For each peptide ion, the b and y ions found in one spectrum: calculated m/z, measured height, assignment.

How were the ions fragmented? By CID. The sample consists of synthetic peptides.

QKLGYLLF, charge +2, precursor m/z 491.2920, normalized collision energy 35
166.086 (720) y(1)
257.161 (30) b(2)
279.170 (560) y(2)
352.211 (30) b(6)^2
370.245 (80) b(3)
392.254 (200) y(3)
408.753 (1000) b(7)^2
427.266 (40) b(4)
555.318 (20) y(4)
590.330 (80) b(5)
612.339 (70) y(5)
703.414 (210) b(6)
725.423 (260) y(6)
816.498 (500) b(7)

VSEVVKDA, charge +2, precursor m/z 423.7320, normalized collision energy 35
187.108 (438) b(2)
205.082 (156) y(2)
316.150 (172) b(3)
321.695 (62) b(6)^2
330.682 (62) y(6)^2
333.177 (391) y(3)
374.198 (94) y(7)^2
379.208 (188) b(7)^2
415.219 (578) b(4)
432.245 (453) y(4)
514.287 (234) b(5)
531.314 (484) y(5)
642.382 (188) b(6)
660.356 (1000) y(6)
747.388 (344) y(7)
757.409 (109) b(7)

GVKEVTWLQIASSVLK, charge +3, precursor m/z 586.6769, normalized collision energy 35
257.155 (10) b(5)^2
260.197 (90) y(2)
267.168 (20) y(5)^2
285.192 (20) b(3)
302.687 (20) y(6)^2
359.265 (170) y(3)
400.719 (50) b(7)^2
414.235 (120) b(4)
423.258 (160) y(8)^2
446.297 (180) y(4)
457.261 (230) b(8)^2
479.800 (150) y(9)^2
513.303 (240) b(5)
521.290 (550) b(9)^2
533.329 (430) y(5)
572.840 (410) y(10)^2
577.832 (1000) b(10)^2
604.366 (800) y(6)
613.351 (360) b(11)^2
614.351 (190) b(6)
623.364 (140) y(11)^2
656.867 (150) b(12)^2
672.898 (100) y(12)^2
700.383 (140) b(13)^2
717.451 (450) y(7)
737.419 (100) y(13)^2
749.917 (180) b(14)^2
800.430 (200) b(7)
801.467 (230) y(14)^2
806.459 (230) b(15)^2
845.509 (250) y(8)
851.001 (20) y(15)^2
913.514 (110) b(8)
958.593 (20) y(9)
1041.573 (140) b(9)

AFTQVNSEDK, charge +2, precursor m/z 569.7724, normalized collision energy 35
219.113 (177) b(2)
262.140 (118) y(2)
320.160 (177) b(3)
448.219 (59) b(4)
460.720 (1000) y(8)^2
478.214 (177) y(4)
534.254 (177) y(9)^2
547.287 (353) b(5)
592.257 (588) y(5)
661.330 (59) b(6)
691.326 (529) y(6)
819.384 (353) y(7)
920.432 (824) y(8)

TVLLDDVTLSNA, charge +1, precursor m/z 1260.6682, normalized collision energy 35
427.292 (22) b(4)
505.262 (22) y(5)
542.318 (67) b(5)
604.330 (22) y(6)
657.345 (89) b(6)
719.357 (44) y(7)
756.414 (444) b(7)
834.384 (44) y(8)
857.461 (578) b(8)
947.468 (156) y(9)
970.546 (1000) b(9)
1057.578 (667) b(10)
1060.552 (244) y(10)
1171.620 (645) b(11)

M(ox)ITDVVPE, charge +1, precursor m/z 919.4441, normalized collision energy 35
344.182 (20) y(3)
362.174 (10) b(3)
477.201 (40) b(4)
558.277 (70) y(5)
576.270 (180) b(5)
675.338 (1000) b(6)

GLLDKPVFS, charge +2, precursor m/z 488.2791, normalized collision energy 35
171.113 (270) b(2)
253.118 (310) y(2)
284.197 (280) b(3)
399.224 (250) b(4)
403.226 (880) y(7)^2
435.758 (800) b(8)^2
449.239 (120) y(4)
459.768 (150) y(8)^2
527.319 (50) b(5)
577.334 (190) y(5)
624.372 (10) b(6)
692.361 (880) y(6)
723.440 (490) b(7)
805.445 (1000) y(7)
870.508 (660) b(8)

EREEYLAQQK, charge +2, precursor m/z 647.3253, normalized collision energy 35
275.171 (110) y(2)
286.151 (60) b(2)
403.230 (60) y(3)
410.695 (10) b(6)^2
415.194 (50) b(3)
440.232 (20) y(7)^2
446.214 (60) b(7)^2
474.267 (300) y(4)
510.243 (40) b(8)^2
544.236 (210) b(4)
574.273 (120) b(9)^2
582.804 (1000) y(9)^2
587.351 (150) y(5)
707.299 (210) b(5)
750.414 (220) y(6)
820.384 (590) b(6)
879.457 (70) y(7)
891.421 (660) b(7)
1008.500 (100) y(8)
1019.479 (760) b(8)
1147.538 (400) b(9)

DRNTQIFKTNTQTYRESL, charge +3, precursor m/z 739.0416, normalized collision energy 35
272.135 (33) b(2)
308.146 (17) b(5)^2
348.177 (17) y(3)
386.178 (50) b(3)
438.222 (50) b(7)^2
487.226 (67) b(4)
499.251 (50) y(8)^2
502.270 (50) b(8)^2
504.278 (250) y(4)
552.793 (467) b(9)^2
556.273 (67) y(9)^2
606.796 (167) y(10)^2
609.815 (300) b(10)^2
615.284 (450) b(5)
660.339 (250) b(11)^2
667.341 (417) y(5)
670.844 (317) y(11)^2
724.368 (133) b(12)^2
728.369 (700) b(6)
744.378 (50) y(12)^2
768.389 (617) y(6)
774.892 (33) b(13)^2
800.920 (100) y(13)^2
856.424 (100) b(14)^2
864.949 (150) y(14)^2
875.437 (1000) b(7)
896.447 (533) y(7)
915.473 (67) y(15)^2
934.474 (117) b(15)^2
972.495 (133) y(16)^2
997.495 (550) y(8)
998.995 (183) b(16)^2
1003.532 (583) b(8)
1042.511 (83) b(17)^2
1104.580 (83) b(9)
1111.538 (467) y(9)
1212.585 (533) y(10)
1218.623 (67) b(10)
1340.680 (67) y(11)
1487.749 (17) y(12)